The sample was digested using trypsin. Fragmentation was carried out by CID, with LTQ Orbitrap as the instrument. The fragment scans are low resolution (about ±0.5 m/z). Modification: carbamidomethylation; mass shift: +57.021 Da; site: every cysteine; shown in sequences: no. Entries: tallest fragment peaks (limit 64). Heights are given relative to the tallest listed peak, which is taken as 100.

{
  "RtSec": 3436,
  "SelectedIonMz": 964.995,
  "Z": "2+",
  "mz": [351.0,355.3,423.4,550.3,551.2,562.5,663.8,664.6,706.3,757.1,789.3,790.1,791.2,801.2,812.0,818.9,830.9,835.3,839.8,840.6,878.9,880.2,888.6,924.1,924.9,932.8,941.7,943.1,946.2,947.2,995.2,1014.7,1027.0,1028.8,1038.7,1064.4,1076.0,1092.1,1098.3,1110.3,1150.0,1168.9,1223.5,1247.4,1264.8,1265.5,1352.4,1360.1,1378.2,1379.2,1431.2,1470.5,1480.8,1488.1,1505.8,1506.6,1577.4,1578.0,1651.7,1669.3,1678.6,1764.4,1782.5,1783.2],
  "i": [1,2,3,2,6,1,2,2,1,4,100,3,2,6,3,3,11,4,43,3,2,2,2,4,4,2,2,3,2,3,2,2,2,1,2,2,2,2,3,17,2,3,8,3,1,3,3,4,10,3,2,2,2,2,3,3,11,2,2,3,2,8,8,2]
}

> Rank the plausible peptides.
SYTPQEIS[+27.9949]AM[+15.9949]ILQYLK
Estimated confidence: 90%
Next best: none found

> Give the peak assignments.
y(4) at 551.2, y(8) at 995.2, y(9) at 1110.3, y(10) at 1223.5, y(11) at 1352.4, y(13) at 1577.4, y(13)^2 at 789.3, y(14) at 1678.6, y(14)^2 at 839.8, b(11) at 1265.5, b(12) at 1378.2, b(13) at 1506.6, y(14)-18^2 at 830.9, b(7)-18 at 801.2, b(11)-18 at 1247.4, b(14)-18 at 1651.7, b(12)+i at 1379.2

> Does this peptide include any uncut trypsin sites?
The peptide contains none.

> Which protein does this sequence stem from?
Chaperone protein DnaK (dnaK, A0A2T5ILN3), residues 84 to 99.

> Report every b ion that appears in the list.
b11, b12 and b13.